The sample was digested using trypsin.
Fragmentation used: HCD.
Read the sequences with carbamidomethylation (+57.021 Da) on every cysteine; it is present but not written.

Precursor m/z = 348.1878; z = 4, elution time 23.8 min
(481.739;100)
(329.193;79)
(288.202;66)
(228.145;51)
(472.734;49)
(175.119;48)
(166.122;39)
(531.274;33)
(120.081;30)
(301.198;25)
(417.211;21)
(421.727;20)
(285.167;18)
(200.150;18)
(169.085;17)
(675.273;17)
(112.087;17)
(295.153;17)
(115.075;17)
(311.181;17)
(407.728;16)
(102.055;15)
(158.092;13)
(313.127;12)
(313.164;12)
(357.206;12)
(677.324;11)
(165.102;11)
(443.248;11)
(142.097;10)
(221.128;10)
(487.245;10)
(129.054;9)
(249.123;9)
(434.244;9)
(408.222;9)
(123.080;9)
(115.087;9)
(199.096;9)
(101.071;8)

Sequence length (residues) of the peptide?
The peptide is 11 residues long.

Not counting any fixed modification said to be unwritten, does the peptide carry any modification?
No reportable modification.

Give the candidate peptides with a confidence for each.
RATVEREMELR [99%]

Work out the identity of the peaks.
102.055: imm(E)
112.087: imm(R-NH3)
158.092: y1-NH3
165.102: b3(2+)
175.119: y1
200.150: a2
228.145: b2
288.202: y2
301.198: a3
311.181: b3-H2O
329.193: b3
357.206: b6(2+)
421.727: b7(2+)
472.734: y7-H2O(2+)
481.739: y7(2+)
487.245: b8(2+)
531.274: y8(2+)
677.324: y5

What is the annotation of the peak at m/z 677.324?
Peak m/z 677.324 -> y5: the last 5 residues (EMELR), charge 1+.

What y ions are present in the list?
y1, y2, y5, y7 and y8.